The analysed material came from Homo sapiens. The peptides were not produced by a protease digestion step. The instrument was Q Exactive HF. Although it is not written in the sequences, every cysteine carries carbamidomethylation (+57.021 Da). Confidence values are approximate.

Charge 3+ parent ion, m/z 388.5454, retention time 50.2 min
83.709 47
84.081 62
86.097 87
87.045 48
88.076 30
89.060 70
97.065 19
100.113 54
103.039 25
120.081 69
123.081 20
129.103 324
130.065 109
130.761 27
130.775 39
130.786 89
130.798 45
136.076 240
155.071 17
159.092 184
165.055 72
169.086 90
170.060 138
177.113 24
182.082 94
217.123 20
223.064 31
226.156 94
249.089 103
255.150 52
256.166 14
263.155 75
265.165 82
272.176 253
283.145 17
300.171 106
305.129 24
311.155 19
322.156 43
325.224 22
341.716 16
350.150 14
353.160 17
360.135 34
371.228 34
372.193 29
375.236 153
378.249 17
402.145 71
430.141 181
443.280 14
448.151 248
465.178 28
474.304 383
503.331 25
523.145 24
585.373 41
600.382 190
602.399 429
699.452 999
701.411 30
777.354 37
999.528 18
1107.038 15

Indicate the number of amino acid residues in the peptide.
The peptide is 9 residues long.

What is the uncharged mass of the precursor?
Applying (m/z − 1.00728) × 3 yields 1162.614 Da.

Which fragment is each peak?
375.24: y3
474.30: y4
602.40: y5
699.45: y6
350.15: b2
465.18: b3
585.37: y5-NH3
341.72: y6-NH3(2+)
322.16: a2
226.16: int PK
325.22: int PKV
84.08: imm K-NH3
136.08: imm Y
159.09: imm W

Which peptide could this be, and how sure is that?
WYDPKVTRV
Certainty: 99%
Close rivals: -

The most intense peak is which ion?
The signal at m/z 699.452 is annotated y6: the last 6 residues (PKVTRV), charge 1+.

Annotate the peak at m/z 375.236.
Assignment for m/z 375.236: y3, i.e. the last 3 residues (TRV), charge 1+.

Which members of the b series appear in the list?
b2 and b3.

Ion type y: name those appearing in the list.
y3, y4, y5 and y6.